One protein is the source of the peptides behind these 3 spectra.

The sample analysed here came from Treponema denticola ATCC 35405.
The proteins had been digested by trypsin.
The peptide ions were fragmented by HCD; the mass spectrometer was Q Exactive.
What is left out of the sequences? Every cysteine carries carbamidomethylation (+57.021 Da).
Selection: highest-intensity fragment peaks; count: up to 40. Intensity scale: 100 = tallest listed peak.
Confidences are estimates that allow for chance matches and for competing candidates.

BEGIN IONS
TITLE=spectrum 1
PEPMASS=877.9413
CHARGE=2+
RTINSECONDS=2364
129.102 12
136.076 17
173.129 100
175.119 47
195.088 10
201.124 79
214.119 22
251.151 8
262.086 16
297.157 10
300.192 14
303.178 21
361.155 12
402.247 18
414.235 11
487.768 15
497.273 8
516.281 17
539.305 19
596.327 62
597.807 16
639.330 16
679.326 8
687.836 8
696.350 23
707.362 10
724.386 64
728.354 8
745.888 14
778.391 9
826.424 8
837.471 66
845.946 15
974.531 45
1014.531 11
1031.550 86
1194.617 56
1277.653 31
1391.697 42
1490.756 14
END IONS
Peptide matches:
1. SIVNM[+15.9949]YGHLQGHVQR	0.99
Peak identities: 136.076 is imm Y, 173.129 is a2, 175.119 is y1, 195.088 is int(GH), 201.124 is b2, 214.119 is int(VN), 251.151 is int(HL), 262.086 is int(NM[+15.9949]), 300.192 is b3, 303.178 is y2, 361.155 is int(VNM[+15.9949]), 402.247 is y3, 414.235 is b4, 487.768 is y8²⁺, 497.273 is b5-CH4SO, 516.281 is y9²⁺, 539.305 is y4, 596.327 is y5, 597.807 is y10²⁺, 696.350 is y12-CH4SO²⁺, 707.362 is y6-NH3, 724.386 is y6, 728.354 is y12²⁺, 837.471 is y7, 845.946 is precursor-CH4SO²⁺, 974.531 is y8, 1014.531 is y9-NH3, 1031.550 is y9, 1194.617 is y10, 1277.653 is y11-CH4SO, 1391.697 is y12-CH4SO, 1490.756 is y13-CH4SO

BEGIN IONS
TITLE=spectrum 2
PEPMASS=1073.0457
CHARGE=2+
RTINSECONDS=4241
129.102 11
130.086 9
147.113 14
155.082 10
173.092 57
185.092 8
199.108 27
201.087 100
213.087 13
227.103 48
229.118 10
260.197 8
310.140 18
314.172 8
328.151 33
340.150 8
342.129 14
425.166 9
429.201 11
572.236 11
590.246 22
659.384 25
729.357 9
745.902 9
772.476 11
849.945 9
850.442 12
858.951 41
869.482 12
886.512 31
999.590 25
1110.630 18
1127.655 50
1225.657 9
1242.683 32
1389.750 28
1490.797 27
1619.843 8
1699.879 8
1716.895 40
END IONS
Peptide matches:
1. AEIDPETFDQLNIRENIK	0.99
Peak identities: 129.102 is y1-H2O, 130.086 is y1-NH3, 147.113 is y1, 173.092 is a2, 185.092 is int(DP-CO), 199.108 is int(PE-CO), 201.087 is b2, 213.087 is int(DP), 227.103 is int(PE), 229.118 is int(ID), 260.197 is y2, 310.140 is int(PET-H2O), 314.172 is b3, 328.151 is int(PET), 342.129 is int(DPE), 429.201 is b4, 590.246 is int(PETFD), 659.384 is y5, 745.902 is y12²⁺, 772.476 is y6, 849.945 is y14-H2O²⁺, 850.442 is y14-NH3²⁺, 858.951 is y14²⁺, 869.482 is y7-NH3, 886.512 is y7, 999.590 is y8, 1110.630 is y9-NH3, 1127.655 is y9, 1225.657 is y10-NH3, 1242.683 is y10, 1389.750 is y11, 1490.797 is y12, 1619.843 is y13, 1699.879 is y14-NH3, 1716.895 is y14

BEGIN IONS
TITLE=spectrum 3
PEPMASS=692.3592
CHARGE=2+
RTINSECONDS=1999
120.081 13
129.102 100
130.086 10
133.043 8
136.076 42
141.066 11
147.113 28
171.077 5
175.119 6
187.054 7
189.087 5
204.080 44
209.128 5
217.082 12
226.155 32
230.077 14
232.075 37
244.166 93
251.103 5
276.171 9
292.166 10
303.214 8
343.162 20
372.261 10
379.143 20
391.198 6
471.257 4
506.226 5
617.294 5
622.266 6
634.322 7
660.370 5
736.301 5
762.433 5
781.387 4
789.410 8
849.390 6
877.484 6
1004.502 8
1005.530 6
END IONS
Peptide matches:
1. CAFKDNLYKPK	0.99
Peak identities: 120.081 is imm F, 129.102 is y1-H2O, 130.086 is y1-NH3, 133.043 is a1, 136.076 is imm Y, 147.113 is y1, 204.080 is a2, 226.155 is y2-H2O, 230.077 is int(DN), 232.075 is b2, 244.166 is y2, 276.171 is int(FK), 292.166 is int(YK), 343.162 is int(DNL), 372.261 is y3, 379.143 is b3, 391.198 is int(FKD), 471.257 is int(KDNL), 506.226 is int(DNLY), 622.266 is b5, 849.390 is b7, 877.484 is y7

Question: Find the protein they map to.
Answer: Cytoplasmic filament protein A (cfpA, Q73PF7).

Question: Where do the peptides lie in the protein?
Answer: SIVNMYGHLQGHVQR (143-157), CAFKDNLYKPK (191-201), AEIDPETFDQLNIRENIK (308-325).

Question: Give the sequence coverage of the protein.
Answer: 44 out of 682 residues (6%).